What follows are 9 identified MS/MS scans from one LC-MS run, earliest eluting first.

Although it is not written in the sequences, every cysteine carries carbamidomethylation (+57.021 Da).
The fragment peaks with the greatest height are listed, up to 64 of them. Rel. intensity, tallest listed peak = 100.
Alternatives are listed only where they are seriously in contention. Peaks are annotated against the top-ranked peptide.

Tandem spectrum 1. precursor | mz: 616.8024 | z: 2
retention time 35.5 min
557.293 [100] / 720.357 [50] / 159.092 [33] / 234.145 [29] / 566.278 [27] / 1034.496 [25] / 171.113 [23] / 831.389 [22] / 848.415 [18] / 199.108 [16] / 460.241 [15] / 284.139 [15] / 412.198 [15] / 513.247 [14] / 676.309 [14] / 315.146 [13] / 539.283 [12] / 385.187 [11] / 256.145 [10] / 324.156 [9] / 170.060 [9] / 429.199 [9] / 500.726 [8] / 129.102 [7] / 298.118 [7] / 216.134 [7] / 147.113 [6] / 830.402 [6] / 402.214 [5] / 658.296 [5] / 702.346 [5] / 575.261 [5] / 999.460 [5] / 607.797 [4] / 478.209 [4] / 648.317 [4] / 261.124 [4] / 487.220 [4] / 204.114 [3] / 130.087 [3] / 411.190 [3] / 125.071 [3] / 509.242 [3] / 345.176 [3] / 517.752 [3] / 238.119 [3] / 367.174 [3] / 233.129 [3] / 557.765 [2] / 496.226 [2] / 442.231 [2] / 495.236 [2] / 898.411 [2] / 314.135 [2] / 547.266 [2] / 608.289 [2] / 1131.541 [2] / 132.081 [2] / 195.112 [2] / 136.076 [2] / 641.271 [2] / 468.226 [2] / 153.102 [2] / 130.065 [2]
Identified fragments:
- 147.11: y1+
- 234.15: y2+
- 460.24: y4+
- 557.29: y5+
- 720.36: y6+
- 848.42: y7+
- 1034.50: y8+
- 517.75: y8++
- 1131.54: y9+
- 566.28: y9++
- 199.11: b2+
- 385.19: b3+
- 513.25: b4+
- 676.31: b5+
- 999.46: b8+
- 129.10: y1-H2O+
- 130.09: y1-NH3+
- 216.13: y2-H2O+
- 345.18: y3-H2O+
- 442.23: y4-H2O+
- 539.28: y5-H2O+
- 702.35: y6-H2O+
- 830.40: y7-H2O+
- 831.39: y7-NH3+
- 509.24: y8-NH3++
- 557.77: y9-NH3++
- 367.17: b3-H2O+
- 495.24: b4-H2O+
- 658.30: b5-H2O+
- 171.11: a2+
- 648.32: a5+
- 607.80: prec-H2O++
- 608.29: prec-NH3++
- 195.11: int PP
- 233.13: int YP-CO
- 256.15: int PW-CO
- 261.12: int YP
- 284.14: int PW
- 314.14: int PES
- 315.15: int WQ
- 324.16: int PPE
- 411.19: int PPES
- 412.20: int PWQ
- 478.21: int WQY
- 487.22: int YPPE
- 575.26: int PWQY
- 136.08: imm(Y)
- 159.09: imm(W)
Candidate: TPWQYPPESK - 99%
Formula: C58H81N13O17; Theoretical neutral mass: 1231.5873 Da; Source protein: 2-hydroxyacyl-CoA lyase 1 (HACL1, Q9UJ83); Residues: 339-348

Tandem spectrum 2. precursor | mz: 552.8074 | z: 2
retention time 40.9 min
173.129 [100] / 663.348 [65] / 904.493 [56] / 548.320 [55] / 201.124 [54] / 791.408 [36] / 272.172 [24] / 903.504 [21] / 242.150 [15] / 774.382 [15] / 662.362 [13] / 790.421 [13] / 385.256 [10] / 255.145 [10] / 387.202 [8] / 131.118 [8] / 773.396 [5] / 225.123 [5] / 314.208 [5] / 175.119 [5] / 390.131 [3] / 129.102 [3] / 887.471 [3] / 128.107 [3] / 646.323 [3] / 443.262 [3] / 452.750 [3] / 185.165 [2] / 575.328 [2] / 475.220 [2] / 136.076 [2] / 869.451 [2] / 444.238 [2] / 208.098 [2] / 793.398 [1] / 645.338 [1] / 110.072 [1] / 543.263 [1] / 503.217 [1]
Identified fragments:
- 175.12: y1+
- 272.17: y2+
- 385.26: y3+
- 548.32: y4+
- 663.35: y5+
- 791.41: y6+
- 904.49: y7+
- 452.75: y7++
- 201.12: b2+
- 314.21: b3+
- 255.15: y2-NH3+
- 646.32: y5-NH3+
- 774.38: y6-NH3+
- 887.47: y7-NH3+
- 444.24: y7-NH3++
- 173.13: a2+
- 242.15: int LQ
- 136.08: imm(Y)
Candidate: TVLQN(deam)YLPR - 98%
Formula: C50H81N13O15; Theoretical neutral mass: 1103.5975 Da; Source protein: 2-hydroxyacyl-CoA lyase 1 (HACL1, Q9UJ83); Residues: 407-415

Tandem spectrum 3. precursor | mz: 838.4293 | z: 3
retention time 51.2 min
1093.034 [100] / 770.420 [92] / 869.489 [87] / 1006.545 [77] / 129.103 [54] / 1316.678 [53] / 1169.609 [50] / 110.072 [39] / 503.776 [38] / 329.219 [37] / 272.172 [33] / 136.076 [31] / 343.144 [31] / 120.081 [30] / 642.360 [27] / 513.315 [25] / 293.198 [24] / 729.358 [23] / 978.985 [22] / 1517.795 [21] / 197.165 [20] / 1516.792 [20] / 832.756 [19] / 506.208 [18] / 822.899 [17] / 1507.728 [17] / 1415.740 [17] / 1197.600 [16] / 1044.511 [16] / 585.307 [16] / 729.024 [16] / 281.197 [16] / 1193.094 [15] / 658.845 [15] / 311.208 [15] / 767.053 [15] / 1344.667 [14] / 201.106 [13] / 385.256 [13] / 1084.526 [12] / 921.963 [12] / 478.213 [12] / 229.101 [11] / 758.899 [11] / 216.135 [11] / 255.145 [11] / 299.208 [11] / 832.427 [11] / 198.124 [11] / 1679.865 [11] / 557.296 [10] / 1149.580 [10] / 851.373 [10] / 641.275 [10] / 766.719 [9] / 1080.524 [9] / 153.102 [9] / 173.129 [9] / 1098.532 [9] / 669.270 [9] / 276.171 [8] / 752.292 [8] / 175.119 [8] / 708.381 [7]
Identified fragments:
- 175.12: y1+
- 272.17: y2+
- 385.26: y3+
- 513.32: y4+
- 642.36: y5+
- 770.42: y6+
- 869.49: y7+
- 1006.55: y8+
- 503.78: y8++
- 1169.61: y9+
- 585.31: y9++
- 1316.68: y10+
- 658.85: y10++
- 1415.74: y11+
- 708.38: y11++
- 1516.79: y12+
- 758.90: y12++
- 1679.87: y13+
- 921.96: y14++
- 978.99: y15++
- 1044.51: y16++
- 1093.03: y17++
- 729.02: y17+++
- 1149.58: y18++
- 766.72: y18+++
- 1193.09: y19++
- 216.14: b2+
- 329.22: b3+
- 1098.53: b9+
- 1197.60: b10+
- 1344.67: b11+
- 1507.73: b12+
- 822.90: b13++
- 255.15: y2-NH3+
- 1084.53: y17-NH3++
- 198.12: b2-H2O+
- 311.21: b3-H2O+
- 1080.52: b9-H2O+
- 832.43: prec-H2O+++
- 832.76: prec-NH3+++
- 201.11: int PM-CO
- 229.10: int PM
- 343.14: int PMN
- 506.21: int PMNY
- 669.27: int PMNYY
- 110.07: imm(H)
- 120.08: imm(F)
- 136.08: imm(Y)
- 729.36: y17+++ isotope
- 767.05: y18+++ isotope
- 1517.80: y12+ isotope
Candidate: KSLPMNYYTVFYHVQEQLPR - 99%
Formula: C117H173N29O31S; Theoretical neutral mass: 2512.2573 Da; Source protein: 2-hydroxyacyl-CoA lyase 1 (HACL1, Q9UJ83); Residues: 371-390

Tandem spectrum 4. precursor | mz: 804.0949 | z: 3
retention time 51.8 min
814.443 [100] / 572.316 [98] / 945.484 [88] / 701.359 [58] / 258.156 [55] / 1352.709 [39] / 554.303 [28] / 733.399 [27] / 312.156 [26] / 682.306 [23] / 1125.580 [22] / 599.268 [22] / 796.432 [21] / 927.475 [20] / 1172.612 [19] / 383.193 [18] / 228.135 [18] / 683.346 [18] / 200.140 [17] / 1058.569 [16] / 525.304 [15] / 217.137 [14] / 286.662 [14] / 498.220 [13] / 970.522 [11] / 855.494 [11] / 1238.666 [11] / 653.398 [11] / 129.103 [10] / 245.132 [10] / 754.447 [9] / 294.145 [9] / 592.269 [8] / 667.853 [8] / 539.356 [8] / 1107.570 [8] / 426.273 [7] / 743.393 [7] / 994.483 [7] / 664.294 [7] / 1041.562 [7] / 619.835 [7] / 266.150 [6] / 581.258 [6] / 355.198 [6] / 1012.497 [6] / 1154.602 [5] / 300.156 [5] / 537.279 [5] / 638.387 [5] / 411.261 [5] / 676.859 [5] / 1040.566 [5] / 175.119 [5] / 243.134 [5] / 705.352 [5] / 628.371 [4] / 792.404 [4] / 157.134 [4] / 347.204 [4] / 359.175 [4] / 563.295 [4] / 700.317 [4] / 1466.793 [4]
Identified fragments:
- 175.12: y1+
- 347.20: y3+
- 572.32: y5+
- 286.66: y5++
- 701.36: y6+
- 814.44: y7+
- 945.48: y8+
- 1058.57: y9+
- 1172.61: y10+
- 312.16: b3+
- 383.19: b4+
- 498.22: b5+
- 599.27: b6+
- 700.32: b7+
- 1012.50: b10+
- 1125.58: b11+
- 563.30: b11++
- 1238.67: b12+
- 619.84: b12++
- 1352.71: b13+
- 676.86: b13++
- 733.40: b14++
- 258.16: y2-H2O+
- 554.30: y5-H2O+
- 683.35: y6-H2O+
- 796.43: y7-H2O+
- 927.48: y8-H2O+
- 1040.57: y9-H2O+
- 1154.60: y10-H2O+
- 294.15: b3-H2O+
- 581.26: b6-H2O+
- 682.31: b7-H2O+
- 994.48: b10-H2O+
- 1107.57: b11-H2O+
- 667.85: b13-H2O++
- 355.20: a4+
- 200.14: int IN-CO
- 217.14: int IM-CO
- 228.14: int IN
- 243.13: int IE
- 245.13: int IM
- 300.16: int LAD
- 359.18: int NIM
- 411.26: int PSLI
- 426.27: int KPSL
- 525.30: int PSLIN
- 638.39: int PSLINI
Candidate: (pyro)-QSLADTTKPSLINIMIEPQATR - 99%
Formula: C104H176N28O35S; Theoretical neutral mass: 2409.2574 Da; Source protein: 2-hydroxyacyl-CoA lyase 1 (HACL1, Q9UJ83); Residues: 544-565

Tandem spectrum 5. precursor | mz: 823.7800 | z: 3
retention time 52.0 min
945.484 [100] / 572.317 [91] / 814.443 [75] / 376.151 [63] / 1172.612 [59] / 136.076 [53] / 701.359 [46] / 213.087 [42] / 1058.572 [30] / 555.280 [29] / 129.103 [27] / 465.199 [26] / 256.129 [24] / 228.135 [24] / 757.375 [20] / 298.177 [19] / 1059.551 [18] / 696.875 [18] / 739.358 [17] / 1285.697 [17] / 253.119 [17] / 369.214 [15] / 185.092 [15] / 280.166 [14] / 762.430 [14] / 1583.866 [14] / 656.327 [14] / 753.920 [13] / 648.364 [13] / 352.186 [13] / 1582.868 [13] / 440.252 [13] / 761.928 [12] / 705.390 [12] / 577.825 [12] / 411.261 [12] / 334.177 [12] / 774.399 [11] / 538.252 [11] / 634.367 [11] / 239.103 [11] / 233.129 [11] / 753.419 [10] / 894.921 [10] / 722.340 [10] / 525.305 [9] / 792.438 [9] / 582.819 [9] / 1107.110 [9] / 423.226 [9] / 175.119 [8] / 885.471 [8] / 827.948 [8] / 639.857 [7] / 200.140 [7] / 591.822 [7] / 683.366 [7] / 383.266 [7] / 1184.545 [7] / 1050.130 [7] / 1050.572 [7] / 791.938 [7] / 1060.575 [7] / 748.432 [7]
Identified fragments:
- 175.12: y1+
- 572.32: y5+
- 701.36: y6+
- 814.44: y7+
- 945.48: y8+
- 1058.57: y9+
- 1172.61: y10+
- 1285.70: y11+
- 1582.87: y14+
- 791.94: y14++
- 753.92: b14-H2O++
- 280.17: int PSL-H2O
- 298.18: int PSL
- 411.26: int PSLI
- 525.31: int PSLIN
- 792.44: y14++ isotope
- 1583.87: y14+ isotope
Candidate: (ac)-QSLADTTKPSLINIMIEPQATR - 90%
Formula: C106H181N29O36S; Theoretical neutral mass: 2468.2945 Da; Source protein: 2-hydroxyacyl-CoA lyase 1 (HACL1, Q9UJ83); Residues: 544-565

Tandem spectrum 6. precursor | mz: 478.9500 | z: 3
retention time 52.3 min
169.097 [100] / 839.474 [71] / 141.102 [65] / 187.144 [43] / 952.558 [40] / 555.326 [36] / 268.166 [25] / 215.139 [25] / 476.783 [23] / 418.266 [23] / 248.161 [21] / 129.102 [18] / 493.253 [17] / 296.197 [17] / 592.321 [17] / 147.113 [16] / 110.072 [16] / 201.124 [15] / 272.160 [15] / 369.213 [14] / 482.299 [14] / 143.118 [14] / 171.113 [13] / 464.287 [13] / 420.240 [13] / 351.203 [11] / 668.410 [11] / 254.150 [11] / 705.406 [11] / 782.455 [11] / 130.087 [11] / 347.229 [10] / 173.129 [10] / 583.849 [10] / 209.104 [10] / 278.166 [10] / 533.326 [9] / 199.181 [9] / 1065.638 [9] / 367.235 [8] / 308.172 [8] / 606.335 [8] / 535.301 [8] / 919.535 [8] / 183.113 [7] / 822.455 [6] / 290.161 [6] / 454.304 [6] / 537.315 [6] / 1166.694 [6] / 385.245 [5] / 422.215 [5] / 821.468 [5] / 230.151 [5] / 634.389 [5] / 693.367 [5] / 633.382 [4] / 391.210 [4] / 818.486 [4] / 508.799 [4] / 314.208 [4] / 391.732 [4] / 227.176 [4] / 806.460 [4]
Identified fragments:
- 147.11: y1+
- 248.16: y2+
- 347.23: y3+
- 418.27: y4+
- 555.33: y5+
- 278.17: y5++
- 668.41: y6+
- 782.46: y7+
- 391.73: y7++
- 839.47: y8+
- 420.24: y8++
- 952.56: y9+
- 476.78: y9++
- 1065.64: y10+
- 533.33: y10++
- 1166.69: y11+
- 583.85: y11++
- 633.38: y12++
- 169.10: b2+
- 268.17: b3+
- 369.21: b4+
- 482.30: b5+
- 508.80: b10++
- 129.10: y1-H2O+
- 130.09: y1-NH3+
- 230.15: y2-H2O+
- 201.12: y4-NH3++
- 537.32: y5-H2O+
- 821.47: y8-H2O+
- 822.46: y8-NH3+
- 351.20: b4-H2O+
- 464.29: b5-H2O+
- 634.39: b7-H2O+
- 141.10: a2+
- 454.30: a5+
- 143.12: int AV-CO
- 171.11: int AV
- 187.14: int TL-CO
- 199.18: int LL-CO
- 209.10: int HA
- 215.14: int TL
- 227.18: int LL
- 254.15: int AVT-H2O
- 272.16: int AVT
- 296.20: int VTL-H2O
- 308.17: int HAV
- 314.21: int VTL
- 385.25: int AVTL
- 422.22: int GNIH
- 110.07: imm(H)
Candidate: PAVTLLGNIHAVTK via the M+1 peak - 90%
Formula: C65H112N18O18; Theoretical neutral mass: 1432.8402 Da; Source protein: 2-hydroxyacyl-CoA lyase 1 (HACL1, Q9UJ83); Residues: 317-330

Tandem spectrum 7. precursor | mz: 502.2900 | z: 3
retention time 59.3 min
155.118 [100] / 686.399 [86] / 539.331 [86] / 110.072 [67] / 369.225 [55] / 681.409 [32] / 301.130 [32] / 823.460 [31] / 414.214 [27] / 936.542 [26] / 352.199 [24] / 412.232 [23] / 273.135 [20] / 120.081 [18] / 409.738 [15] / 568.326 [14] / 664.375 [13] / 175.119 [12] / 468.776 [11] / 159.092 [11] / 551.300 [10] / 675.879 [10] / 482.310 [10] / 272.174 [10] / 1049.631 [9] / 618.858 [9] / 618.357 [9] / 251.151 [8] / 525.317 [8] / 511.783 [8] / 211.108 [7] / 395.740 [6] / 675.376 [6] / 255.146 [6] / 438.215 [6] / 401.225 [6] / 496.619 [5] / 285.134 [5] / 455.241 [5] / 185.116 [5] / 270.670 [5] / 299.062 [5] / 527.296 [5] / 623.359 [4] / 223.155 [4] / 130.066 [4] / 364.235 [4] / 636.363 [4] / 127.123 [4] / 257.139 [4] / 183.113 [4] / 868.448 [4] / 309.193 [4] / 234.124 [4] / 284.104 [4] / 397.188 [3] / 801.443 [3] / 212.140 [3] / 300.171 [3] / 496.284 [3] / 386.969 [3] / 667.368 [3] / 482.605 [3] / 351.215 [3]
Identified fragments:
- 175.12: y1+
- 272.17: y2+
- 369.23: y3+
- 185.12: y3++
- 482.31: y4+
- 539.33: y5+
- 686.40: y6+
- 823.46: y7+
- 412.23: y7++
- 936.54: y8+
- 468.78: y8++
- 1049.63: y9+
- 525.32: y9++
- 618.36: y10++
- 675.38: y11++
- 255.15: y2-NH3+
- 351.22: y3-H2O+
- 352.20: y3-NH3+
- 438.22: b3-H2O+
- 551.30: b4-H2O+
- 801.44: b6-H2O+
- 401.23: b6-H2O++
- 496.28: prec-H2O+++
- 223.16: int LH-CO
- 251.15: int LH
- 257.14: int HF-CO
- 273.14: int NW-CO
- 285.13: int HF
- 300.17: int WI
- 301.13: int NW
- 364.24: int ILH
- 414.21: int NWI
- 455.24: int LHFG
- 527.30: int NWIL
- 110.07: imm(H)
- 120.08: imm(F)
- 159.09: imm(W)
- 496.62: prec-H2O+++ isotope
- 618.86: y10++ isotope
Candidate: (ac)-LNWILHFGLPPR - 90%
Formula: C74H109N19O15; Theoretical neutral mass: 1503.8351 Da; Source protein: 2-hydroxyacyl-CoA lyase 1 (HACL1, Q9UJ83); Residues: 283-294

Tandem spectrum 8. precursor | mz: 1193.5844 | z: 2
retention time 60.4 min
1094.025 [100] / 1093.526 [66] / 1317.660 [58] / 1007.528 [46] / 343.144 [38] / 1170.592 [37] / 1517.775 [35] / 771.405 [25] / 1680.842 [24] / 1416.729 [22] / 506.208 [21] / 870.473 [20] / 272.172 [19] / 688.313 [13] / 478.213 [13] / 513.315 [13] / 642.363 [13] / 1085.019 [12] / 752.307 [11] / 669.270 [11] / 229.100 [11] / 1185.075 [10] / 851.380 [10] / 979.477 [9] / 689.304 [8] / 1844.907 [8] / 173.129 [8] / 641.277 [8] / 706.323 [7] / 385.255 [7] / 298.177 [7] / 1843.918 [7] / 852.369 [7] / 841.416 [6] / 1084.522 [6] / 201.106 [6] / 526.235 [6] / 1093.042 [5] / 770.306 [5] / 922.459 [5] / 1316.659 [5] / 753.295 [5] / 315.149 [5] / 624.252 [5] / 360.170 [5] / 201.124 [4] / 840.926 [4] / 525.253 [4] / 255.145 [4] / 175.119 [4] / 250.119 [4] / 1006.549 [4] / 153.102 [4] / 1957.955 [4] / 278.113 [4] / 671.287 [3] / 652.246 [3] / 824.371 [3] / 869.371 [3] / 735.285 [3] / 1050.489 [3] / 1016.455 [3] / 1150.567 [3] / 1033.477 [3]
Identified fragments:
- 175.12: y1+
- 272.17: y2+
- 385.26: y3+
- 513.32: y4+
- 642.36: y5+
- 771.41: y6+
- 870.47: y7+
- 1007.53: y8+
- 1170.59: y9+
- 1317.66: y10+
- 1416.73: y11+
- 1517.78: y12+
- 1680.84: y13+
- 840.93: y13++
- 1843.92: y14+
- 922.46: y14++
- 1957.96: y15+
- 979.48: y15++
- 1093.53: y17++
- 201.12: b2+
- 298.18: b3+
- 706.32: b6+
- 255.15: y2-NH3+
- 1084.52: y17-H2O++
- 1085.02: y17-NH3++
- 525.25: b5-H2O+
- 526.24: b5-NH3+
- 688.31: b6-H2O+
- 689.30: b6-NH3+
- 851.38: b7-H2O+
- 852.37: b7-NH3+
- 173.13: a2+
- 1185.08: prec-NH3++
- 201.11: int PM-CO
- 229.10: int PM
- 250.12: int NY-CO
- 278.11: int NY
- 343.14: int PMN
- 506.21: int PMNY
- 669.27: int PMNYY
- 1094.03: y17++ isotope
- 1844.91: y14+ isotope
Candidate: SLPMNYYTVFYHVQ(deam)EQLPR - 99%
Formula: C111H160N26O31S; Theoretical neutral mass: 2385.1464 Da; Source protein: 2-hydroxyacyl-CoA lyase 1 (HACL1, Q9UJ83); Residues: 372-390

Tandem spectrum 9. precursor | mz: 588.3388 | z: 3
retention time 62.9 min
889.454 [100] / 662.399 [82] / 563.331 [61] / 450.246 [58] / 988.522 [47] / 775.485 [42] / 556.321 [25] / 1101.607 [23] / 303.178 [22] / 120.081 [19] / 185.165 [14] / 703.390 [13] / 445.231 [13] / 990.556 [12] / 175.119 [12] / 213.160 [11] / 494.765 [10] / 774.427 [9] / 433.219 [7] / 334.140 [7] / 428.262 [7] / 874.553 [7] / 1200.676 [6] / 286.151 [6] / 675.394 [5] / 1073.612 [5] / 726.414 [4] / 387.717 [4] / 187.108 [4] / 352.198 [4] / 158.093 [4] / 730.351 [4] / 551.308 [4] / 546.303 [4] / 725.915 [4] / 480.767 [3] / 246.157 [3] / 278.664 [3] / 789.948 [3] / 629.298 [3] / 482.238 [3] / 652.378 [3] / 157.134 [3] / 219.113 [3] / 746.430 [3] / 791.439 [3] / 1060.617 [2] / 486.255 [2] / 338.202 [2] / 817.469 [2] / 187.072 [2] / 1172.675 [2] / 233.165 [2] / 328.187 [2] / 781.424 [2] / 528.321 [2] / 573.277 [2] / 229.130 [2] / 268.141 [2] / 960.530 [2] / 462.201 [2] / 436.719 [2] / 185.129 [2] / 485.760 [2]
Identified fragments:
- 175.12: y1+
- 246.16: y2+
- 303.18: y3+
- 450.25: y4+
- 563.33: y5+
- 662.40: y6+
- 775.49: y7+
- 874.55: y8+
- 1060.62: y10+
- 158.09: b3++
- 428.26: b4+
- 556.32: b5+
- 278.66: b5++
- 703.39: b6+
- 352.20: b6++
- 774.43: b7+
- 387.72: b7++
- 889.45: b8+
- 445.23: b8++
- 988.52: b9+
- 494.77: b9++
- 1101.61: b10+
- 551.31: b10++
- 1200.68: b11+
- 229.13: y2-NH3+
- 286.15: y3-NH3+
- 433.22: y4-NH3+
- 546.30: y5-NH3+
- 436.72: b8-NH3++
- 485.76: b9-H2O++
- 486.26: b9-NH3++
- 675.39: a6+
- 746.43: a7+
- 960.53: a9+
- 1073.61: a10+
- 1172.68: a11+
- 157.13: int AL-CO
- 185.13: int AL
- 185.17: int VI-CO
- 187.07: int AD
- 213.16: int VI
- 219.11: int FA
- 328.19: int DVI
- 334.14: int FAD
- 462.20: int QFAD
- 120.08: imm(F)
Candidate: SRALQFADVIVLFGAR - 99%
Formula: C81H131N23O21; Theoretical neutral mass: 1761.9890 Da; Source protein: 2-hydroxyacyl-CoA lyase 1 (HACL1, Q9UJ83); Residues: 267-282

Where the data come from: The sample material stems from Homo sapiens. The peptides result from digestion with trypsin. Acquired with HCD fragmentation.